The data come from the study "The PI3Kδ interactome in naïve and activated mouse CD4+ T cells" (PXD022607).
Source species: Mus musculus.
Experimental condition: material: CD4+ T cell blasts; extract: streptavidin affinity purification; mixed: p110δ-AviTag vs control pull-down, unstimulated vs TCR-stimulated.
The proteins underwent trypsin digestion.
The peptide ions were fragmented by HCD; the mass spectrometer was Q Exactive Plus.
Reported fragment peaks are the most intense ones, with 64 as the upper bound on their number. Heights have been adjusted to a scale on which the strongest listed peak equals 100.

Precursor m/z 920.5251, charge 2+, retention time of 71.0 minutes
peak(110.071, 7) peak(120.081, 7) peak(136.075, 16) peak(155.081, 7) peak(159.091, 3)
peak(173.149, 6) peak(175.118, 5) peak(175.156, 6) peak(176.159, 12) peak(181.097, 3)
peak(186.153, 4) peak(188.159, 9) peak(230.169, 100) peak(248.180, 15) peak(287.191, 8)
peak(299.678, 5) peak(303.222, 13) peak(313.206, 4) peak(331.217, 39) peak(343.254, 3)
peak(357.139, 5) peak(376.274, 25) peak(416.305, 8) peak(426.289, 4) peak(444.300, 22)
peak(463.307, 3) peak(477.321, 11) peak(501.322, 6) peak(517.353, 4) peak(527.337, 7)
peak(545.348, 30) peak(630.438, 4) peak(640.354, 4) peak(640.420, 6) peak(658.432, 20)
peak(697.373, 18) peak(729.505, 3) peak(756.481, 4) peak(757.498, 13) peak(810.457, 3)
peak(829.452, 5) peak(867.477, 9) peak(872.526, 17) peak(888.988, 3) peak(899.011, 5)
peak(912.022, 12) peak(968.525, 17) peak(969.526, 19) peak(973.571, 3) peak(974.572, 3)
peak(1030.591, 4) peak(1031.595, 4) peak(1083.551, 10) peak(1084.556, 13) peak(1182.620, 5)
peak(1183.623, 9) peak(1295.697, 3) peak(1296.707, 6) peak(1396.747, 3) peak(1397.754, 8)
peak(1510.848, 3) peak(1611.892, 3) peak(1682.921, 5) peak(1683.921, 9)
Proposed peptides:
1) (tmt)-TLTIVDTGIGM(diox)TK(tmt), 45%
2) (tmt)-TLTLVDTGIGM(diox)TK(tmt), 45%
The I/L forms fit the peaks equally well.
Neutral mass: 1839.036 Da
Peaks accounted for for the leading candidate:
m/z 230.169: intact tag
m/z 303.222: a1
m/z 331.217: b1
m/z 376.274: y1
m/z 416.305: a2
m/z 426.289: b2-H2O
m/z 444.300: b2
m/z 477.321: y2
m/z 517.353: a3
m/z 527.337: b3-H2O
m/z 545.348: b3
m/z 630.438: a4
m/z 640.354: y3
m/z 640.420: b4-H2O
m/z 658.432: b4
m/z 697.373: y4
m/z 729.505: a5
m/z 757.498: b5
m/z 810.457: y5
m/z 867.477: y6
m/z 872.526: b6
m/z 968.525: y7
m/z 969.526: y7 13C
m/z 973.571: b7
m/z 974.572: b7 13C
m/z 1030.591: b8
m/z 1031.595: b8 13C
m/z 1083.551: y8
m/z 1182.620: y9
m/z 1295.697: y10
m/z 1396.747: y11